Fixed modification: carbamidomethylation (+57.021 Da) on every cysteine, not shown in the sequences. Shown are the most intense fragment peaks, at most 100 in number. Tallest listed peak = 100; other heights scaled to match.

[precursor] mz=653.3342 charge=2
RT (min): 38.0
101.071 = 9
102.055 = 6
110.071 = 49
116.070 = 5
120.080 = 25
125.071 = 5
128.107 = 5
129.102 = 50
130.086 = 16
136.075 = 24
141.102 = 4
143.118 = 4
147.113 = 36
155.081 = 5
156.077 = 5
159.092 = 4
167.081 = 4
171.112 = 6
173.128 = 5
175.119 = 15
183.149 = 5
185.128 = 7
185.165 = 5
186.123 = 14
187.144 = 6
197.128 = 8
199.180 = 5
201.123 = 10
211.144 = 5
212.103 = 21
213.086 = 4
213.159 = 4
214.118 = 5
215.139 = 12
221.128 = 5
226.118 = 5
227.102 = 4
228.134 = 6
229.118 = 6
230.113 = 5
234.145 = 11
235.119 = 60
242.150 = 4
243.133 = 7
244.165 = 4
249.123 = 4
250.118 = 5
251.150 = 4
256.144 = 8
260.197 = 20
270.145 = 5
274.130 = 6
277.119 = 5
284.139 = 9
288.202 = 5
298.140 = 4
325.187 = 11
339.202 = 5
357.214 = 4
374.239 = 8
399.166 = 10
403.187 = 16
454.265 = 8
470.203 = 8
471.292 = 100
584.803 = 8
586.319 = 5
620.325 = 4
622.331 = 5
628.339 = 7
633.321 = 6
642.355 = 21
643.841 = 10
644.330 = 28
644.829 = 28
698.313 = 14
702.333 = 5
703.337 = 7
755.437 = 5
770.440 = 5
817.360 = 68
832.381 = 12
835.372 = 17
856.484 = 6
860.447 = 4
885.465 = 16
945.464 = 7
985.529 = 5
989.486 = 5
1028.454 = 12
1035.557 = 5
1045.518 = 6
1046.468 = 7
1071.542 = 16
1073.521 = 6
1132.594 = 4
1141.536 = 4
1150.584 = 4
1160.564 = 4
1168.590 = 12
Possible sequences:
1. HPWDALDPNLK - 0.99
Mods: none | Molecular formula: C60H88N16O17 | Precursor mass error: +1.9 ppm | Share of listed intensity explained: 63% | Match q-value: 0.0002 | Cleavage: one end was not made by the enzyme
Peak labels: {"110.071": "H immonium", "129.102": "y1-H2O", "130.086": "y1-NH3", "147.113": "y1", "159.092": "W immonium", "185.128": "internal-AL", "201.123": "internal-LD-CO", "212.103": "internal-PN", "213.086": "internal-DP", "228.134": "internal-NL", "229.118": "internal-LD", "235.119": "b2", "256.144": "internal-PW-CO", "260.197": "y2", "284.139": "internal-PW", "325.187": "internal-PNL", "357.214": "y3-NH3", "374.239": "y3", "399.166": "internal-PWD", "403.187": "b3-H2O", "454.265": "y4-NH3", "470.203": "internal-PWDA", "471.292": "y4", "584.803": "y10(2+)", "586.319": "y5", "644.330": "parent-H2O(2+)", "644.829": "parent-H2O(2+) 13C", "698.313": "internal-PWDALD", "702.333": "b6-H2O", "770.440": "y7", "817.360": "b7-H2O", "835.372": "b7", "885.465": "y8", "1028.454": "b9-H2O", "1046.468": "b9", "1071.542": "y9", "1141.536": "b10-H2O", "1150.584": "y10-H2O", "1168.590": "y10"}

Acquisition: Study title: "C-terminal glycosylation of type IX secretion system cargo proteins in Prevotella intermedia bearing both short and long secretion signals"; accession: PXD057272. The sample was obtained from Prevotella intermedia ATCC 25611 = DSM 20706. Sample conditions: strain: ATCC 25611; medium: brain-heart infusion and tryptic soy broth with hemin, vitamin K and cysteine; time: 24 h growth. Digest: trypsin. Data were collected on Orbitrap Fusion Lumos.